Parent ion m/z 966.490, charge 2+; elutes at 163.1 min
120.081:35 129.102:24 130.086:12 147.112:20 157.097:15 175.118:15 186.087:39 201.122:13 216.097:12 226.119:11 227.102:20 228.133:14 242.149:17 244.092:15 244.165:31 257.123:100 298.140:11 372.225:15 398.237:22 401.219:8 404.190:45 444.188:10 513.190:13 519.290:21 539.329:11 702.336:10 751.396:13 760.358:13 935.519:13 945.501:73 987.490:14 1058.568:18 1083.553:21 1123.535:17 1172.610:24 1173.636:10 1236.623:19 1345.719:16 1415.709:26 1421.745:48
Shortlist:
* [+43.0058]-AAAFLNENLPESIFGAPK - almost certain, 99%
Modifications: carbamylation on the N-terminus | Molecular formula: C88H134N22O27 | Matched intensity: 62% | Backbone bonds with an ion: 10 of 17 | Neutral mass: 1930.965 Da | Order taken from the database: A1-A2, N6-E7, N8-L9, P10-I13, G15-A16
Interpreted peaks: imm. F = 120.081; y1-H2O = 129.102; y1-NH3 = 130.086; y1 = 147.112; b2 = 186.087; internal SI = 201.122; internal NE-CO = 216.097; internal GAP = 226.119; internal PE = 227.102; internal LN = 228.133; internal NE = 244.092; y2 = 244.165; b3 = 257.123; y4 = 372.225; b4 = 404.190; y5 = 519.290; b7 = 760.358; y9 = 945.501; b9 = 987.490; y13 = 1415.709

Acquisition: Sample source (organism): Homo sapiens. The sample: run type: fraction series; strain: HEK293; material: cells; dose: 1 mg peptide; fraction: 01. Fragmentation method: HCD.